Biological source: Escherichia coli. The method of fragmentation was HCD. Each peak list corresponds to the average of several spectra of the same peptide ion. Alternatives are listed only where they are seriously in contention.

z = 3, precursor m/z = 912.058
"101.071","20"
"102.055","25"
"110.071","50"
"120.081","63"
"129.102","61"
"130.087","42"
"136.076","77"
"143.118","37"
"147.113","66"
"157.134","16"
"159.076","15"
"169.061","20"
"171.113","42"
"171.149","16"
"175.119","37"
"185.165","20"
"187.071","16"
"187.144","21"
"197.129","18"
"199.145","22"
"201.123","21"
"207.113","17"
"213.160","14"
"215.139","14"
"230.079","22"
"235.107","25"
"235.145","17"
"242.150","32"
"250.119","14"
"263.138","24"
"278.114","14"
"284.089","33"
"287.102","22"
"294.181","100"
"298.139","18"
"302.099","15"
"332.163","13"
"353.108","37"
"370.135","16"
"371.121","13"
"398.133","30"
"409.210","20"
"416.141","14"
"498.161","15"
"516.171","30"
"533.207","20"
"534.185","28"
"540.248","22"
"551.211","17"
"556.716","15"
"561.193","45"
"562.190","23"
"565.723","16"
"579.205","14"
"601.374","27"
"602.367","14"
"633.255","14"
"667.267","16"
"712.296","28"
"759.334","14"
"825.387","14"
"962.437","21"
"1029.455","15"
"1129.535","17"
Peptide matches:
#1 EGDNYVVLSDILGDEDHLGDMDFK plus a potassium ion in place of a proton (+37.956 Da), site not determined 0.90
Organism: Escherichia coli
Fragment annotation: 102.055: a1, 110.071: Imm-H, 120.081: Imm-F, 129.102: y1-H2O, 130.087: y1-NH3, 136.076: Imm-Y, 143.118: LG-CO internal, 147.113: y1, 159.076: a2, 169.061: b2-H2O, 171.113: LG internal, 171.149: VV-CO internal, 185.165: VL-CO internal, 187.071: b2, 199.145: VV internal, 201.123: LS internal, 213.160: VL internal, 230.079: DN internal, 235.145: YV-CO internal, 250.119: NY-CO internal, 263.138: YV internal, 278.114: NY internal, 284.089: b3-H2O, 287.102: GDN internal, 294.181: y2, 302.099: b3, 398.133: b4-H2O, 409.210: y3, 416.141: b4, 540.248: y4, 551.211: a5, 561.193: b5-H2O, 562.190: b5-H2O M+1, 579.205: b5, 712.296: y6, 759.334: b7-H2O, 825.387: y7, 962.437: y8